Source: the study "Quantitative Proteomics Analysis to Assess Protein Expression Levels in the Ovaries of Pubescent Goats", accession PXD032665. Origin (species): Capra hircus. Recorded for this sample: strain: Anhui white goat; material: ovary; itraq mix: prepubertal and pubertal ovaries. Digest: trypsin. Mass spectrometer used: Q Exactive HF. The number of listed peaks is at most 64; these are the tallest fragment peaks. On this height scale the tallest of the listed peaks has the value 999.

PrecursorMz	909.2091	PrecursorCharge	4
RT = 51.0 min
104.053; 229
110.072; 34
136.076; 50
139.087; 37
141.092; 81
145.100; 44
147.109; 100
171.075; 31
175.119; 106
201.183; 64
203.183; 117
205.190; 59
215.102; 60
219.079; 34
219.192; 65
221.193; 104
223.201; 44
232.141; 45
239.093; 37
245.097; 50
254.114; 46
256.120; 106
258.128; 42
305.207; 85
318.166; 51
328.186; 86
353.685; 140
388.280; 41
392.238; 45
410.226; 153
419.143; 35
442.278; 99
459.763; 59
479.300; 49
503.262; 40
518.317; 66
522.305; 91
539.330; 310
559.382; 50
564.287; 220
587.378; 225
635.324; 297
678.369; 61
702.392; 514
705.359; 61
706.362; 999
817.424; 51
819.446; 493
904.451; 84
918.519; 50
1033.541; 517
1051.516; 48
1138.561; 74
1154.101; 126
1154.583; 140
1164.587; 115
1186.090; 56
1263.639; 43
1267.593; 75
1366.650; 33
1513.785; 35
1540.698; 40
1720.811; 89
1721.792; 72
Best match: [iTRAQ8plex]-SGDAAIVDMVP[Oxidation]GK[iTRAQ8plex]PMC[Propionamide]VESFSDYPPLGR (0.70) or [iTRAQ8plex]-SGDAAIVDMVPGK[iTRAQ8plex]PM[Oxidation]C[Propionamide]VESFSDYPPLGR (0.15) or none of these (0.15)
The peaks do not settle the modification site.
Precursor neutral mass: 3632.807 Da
Peak labels, taking the likeliest candidate:
104.053; 229 immonium M
110.072; 34 unknown
136.076; 50 immonium Y
139.087; 37 unknown
141.092; 81 unknown
145.100; 44 unknown
147.109; 100 unknown
171.075; 31 int. P[Oxidation]G
175.119; 106 y_1
201.183; 64 unknown
203.183; 117 unknown
205.190; 59 unknown
215.102; 60 int. VD
219.079; 34 unknown
219.192; 65 unknown
221.193; 104 unknown
223.201; 44 unknown
232.141; 45 y_2
239.093; 37 unknown
245.097; 50 unknown
254.114; 46 unknown
256.120; 106 unknown
258.128; 42 unknown
305.207; 85 unknown
318.166; 51 unknown
328.186; 86 int. IVD
353.685; 140 unknown
388.280; 41 unknown
392.238; 45 b_1
410.226; 153 unknown
419.143; 35 unknown
442.278; 99 y_4
459.763; 59 unknown
479.300; 49 unknown
503.262; 40 unknown
518.317; 66 unknown
522.305; 91 y_5-NH3
539.330; 310 y_5
559.382; 50 unknown
564.287; 220 b_3
587.378; 225 int. GK[iTRAQ8plex]P
635.324; 297 b_4
678.369; 61 a_5
702.392; 514 y_6
705.359; 61 unknown
706.362; 999 b_5
817.424; 51 y_7
819.446; 493 b_6
904.451; 84 y_8
918.519; 50 b_7
1033.541; 517 b_8
1051.516; 48 y_9
1138.561; 74 y_10
1154.101; 126 unknown
1154.583; 140 unknown
1164.587; 115 b_9
1186.090; 56 y_18 2+
1263.639; 43 b_10
1267.593; 75 y_11
1366.650; 33 y_12
1513.785; 35 unknown
1540.698; 40 y_13
1720.811; 89 unknown
1721.792; 72 unknown